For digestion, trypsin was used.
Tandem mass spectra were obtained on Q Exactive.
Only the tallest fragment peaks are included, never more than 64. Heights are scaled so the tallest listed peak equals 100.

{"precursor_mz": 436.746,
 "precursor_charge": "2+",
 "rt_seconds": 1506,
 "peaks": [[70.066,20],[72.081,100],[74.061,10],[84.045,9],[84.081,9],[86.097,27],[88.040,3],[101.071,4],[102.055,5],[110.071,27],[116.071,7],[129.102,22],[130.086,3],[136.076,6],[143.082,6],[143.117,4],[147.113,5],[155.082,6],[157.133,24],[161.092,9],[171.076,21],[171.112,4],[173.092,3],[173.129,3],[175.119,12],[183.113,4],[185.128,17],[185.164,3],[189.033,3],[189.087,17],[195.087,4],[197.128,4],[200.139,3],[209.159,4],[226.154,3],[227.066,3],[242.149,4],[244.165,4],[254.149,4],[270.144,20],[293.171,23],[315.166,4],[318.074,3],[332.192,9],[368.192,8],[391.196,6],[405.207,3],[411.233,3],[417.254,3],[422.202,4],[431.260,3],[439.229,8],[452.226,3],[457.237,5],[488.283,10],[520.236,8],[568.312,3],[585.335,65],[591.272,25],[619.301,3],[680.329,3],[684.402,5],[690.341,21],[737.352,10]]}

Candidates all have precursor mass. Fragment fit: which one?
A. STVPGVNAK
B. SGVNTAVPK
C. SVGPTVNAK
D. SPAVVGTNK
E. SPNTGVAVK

A

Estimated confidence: 0.99
Annotated peaks: 72.08 immonium V, 585.34 y6, 293.17 y6++, 129.10 y1-H2O, 171.08 b2-H2O, 270.14 b3-H2O, 70.07 immonium P, 189.09 b2, 74.06 immonium T, 488.28 y5, 161.09 a2, 332.19 y3, 84.08 immonium K-NH3, 368.19 internal-PGVN, 439.23 internal-PGVNA, 155.08 internal-PG, 147.11 y1, 684.40 y7, 197.13 internal-VP, 254.15 internal-VPG, 315.17 y3-NH3, 200.14 y2-H2O, 568.31 y6-NH3, 130.09 y1-NH3, 431.26 y4